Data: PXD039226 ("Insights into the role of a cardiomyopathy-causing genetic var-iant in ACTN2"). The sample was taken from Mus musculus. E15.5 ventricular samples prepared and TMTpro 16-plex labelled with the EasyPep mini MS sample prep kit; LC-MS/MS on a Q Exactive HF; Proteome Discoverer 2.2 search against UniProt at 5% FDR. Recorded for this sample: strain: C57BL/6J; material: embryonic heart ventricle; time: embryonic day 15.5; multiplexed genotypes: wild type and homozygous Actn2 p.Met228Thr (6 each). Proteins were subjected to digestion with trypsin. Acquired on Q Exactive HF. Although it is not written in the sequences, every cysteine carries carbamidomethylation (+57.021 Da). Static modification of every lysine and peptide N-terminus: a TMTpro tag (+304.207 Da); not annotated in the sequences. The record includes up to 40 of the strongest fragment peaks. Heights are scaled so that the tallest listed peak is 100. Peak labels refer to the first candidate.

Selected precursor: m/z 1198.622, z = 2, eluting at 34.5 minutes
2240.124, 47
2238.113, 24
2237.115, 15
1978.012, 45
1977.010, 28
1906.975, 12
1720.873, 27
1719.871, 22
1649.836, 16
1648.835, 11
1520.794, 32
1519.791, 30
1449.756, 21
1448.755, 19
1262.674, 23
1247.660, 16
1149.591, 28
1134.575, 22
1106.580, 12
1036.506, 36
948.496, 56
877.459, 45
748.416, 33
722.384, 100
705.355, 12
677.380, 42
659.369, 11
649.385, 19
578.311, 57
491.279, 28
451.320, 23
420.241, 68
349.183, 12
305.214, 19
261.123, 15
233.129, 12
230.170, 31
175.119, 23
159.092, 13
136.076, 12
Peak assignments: 175.12 [y1 +R], 349.18 [y3 +SS], 722.38 [y6 +PYL], 1036.51 [y9 +GQE], 1149.59 [y10 +L], 1262.67 [y11 +L], 1448.76 [y12 +W], 1519.79 [y13 +A], 1648.84 [y14 +E], 1719.87 [y15 +A], 1977.01 [y18 +ASV], 420.24 [b1 +D], 491.28 [b2 +A], 578.31 [b3 +S], 677.38 [b4 +V], 748.42 [b5 +A], 877.46 [b6 +E], 948.50 [b7 +A], 1134.58 [b8 +W], 1247.66 [b9 +L], 705.36 [y6-NH3], 659.37 [b4-H2O], 649.39 [a4], 1106.58 [a8], 233.13 [internal PY-CO], 261.12 [internal PY], 136.08 [imm. Y], 159.09 [imm. W], 305.21 [whole tag], 1449.76 [y12 13C], 1520.79 [y13 13C], 1649.84 [y14 13C], 1720.87 [y15 13C], 1978.01 [y18 13C]
Candidate peptides: {"DASVAEAWLLGQEPYLSSR": 0.99}
Modifications: only the fixed ones
Formula: C101[13C]7H167N25[15N]2O34
Calculated mass: 2395.2344 Da
Protein: Spectrin beta chain, non-erythrocytic 1 (Sptbn1, Q62261)
Location: 2025-2043
Species: Mus musculus
Observed mass: 2395.229 Da
Order not shown by the fragments: G11-E13, P14-L16